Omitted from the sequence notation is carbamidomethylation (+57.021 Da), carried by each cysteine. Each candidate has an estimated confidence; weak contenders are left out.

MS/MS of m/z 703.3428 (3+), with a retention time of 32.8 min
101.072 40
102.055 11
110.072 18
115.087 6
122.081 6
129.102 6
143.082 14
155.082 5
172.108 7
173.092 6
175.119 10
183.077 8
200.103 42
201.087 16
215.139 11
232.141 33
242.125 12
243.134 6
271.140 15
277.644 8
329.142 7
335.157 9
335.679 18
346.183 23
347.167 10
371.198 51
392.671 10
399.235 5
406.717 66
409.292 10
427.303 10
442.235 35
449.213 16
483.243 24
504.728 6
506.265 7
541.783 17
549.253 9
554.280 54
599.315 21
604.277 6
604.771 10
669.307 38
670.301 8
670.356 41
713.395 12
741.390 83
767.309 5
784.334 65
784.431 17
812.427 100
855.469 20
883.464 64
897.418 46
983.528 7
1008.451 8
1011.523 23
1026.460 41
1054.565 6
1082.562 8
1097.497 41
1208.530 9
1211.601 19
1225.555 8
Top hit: RLEAEAAAAQAEIDDAHNGR
Confidence: very high, 99%
Lower-ranked matches: nothing close
Chemical formula: C85H138N30O33; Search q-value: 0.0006; Residues the ladder does not order: R1-E3, A4-E5
Fragment ions: 101.07 -> Q immonium, 102.06 -> E immonium, 110.07 -> H immonium, 115.09 -> AA-CO internal, 143.08 -> AA internal, 172.11 -> AQ-CO internal, 173.09 -> EA-CO internal, 175.12 -> y1, 183.08 -> EA-H2O internal, 200.10 -> AQ internal, 201.09 -> EA internal, 215.14 -> LE-CO internal, 232.14 -> y2, 242.13 -> y4++, 243.13 -> LE internal, 271.14 -> AAQ internal, 277.64 -> y5++, 335.16 -> y6++, 335.68 -> b6++, 346.18 -> y3, 371.20 -> b7++, 392.67 -> y7++, 399.24 -> b3, 406.72 -> b8++, 442.24 -> b9++, 449.21 -> y8++, 483.24 -> y4, 504.73 -> y9-H2O++, 506.27 -> b10++, 541.78 -> b11++, 549.25 -> y10++, 554.28 -> y5, 599.32 -> b5, 604.28 -> y11-H2O++, 604.77 -> y11-NH3++, 669.31 -> y6, 670.36 -> b6, 713.40 -> a7, 741.39 -> b7, 767.31 -> y7-NH3, 784.33 -> y7, 784.43 -> a8, 812.43 -> b8, 855.47 -> a9, 883.46 -> b9, 897.42 -> y8, 983.53 -> a10, 1008.45 -> y9-H2O, 1011.52 -> b10, 1026.46 -> y9, 1054.57 -> a11, 1082.56 -> b11, 1097.50 -> y10, 1208.53 -> y11-NH3, 1211.60 -> b12, 1225.56 -> y11

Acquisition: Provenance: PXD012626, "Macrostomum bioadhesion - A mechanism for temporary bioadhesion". Species sampled: Macrostomum lignano. The sample: strain: DV1. enzyme=trypsin. The peptide ions were fragmented by HCD; the mass spectrometer was Q Exactive.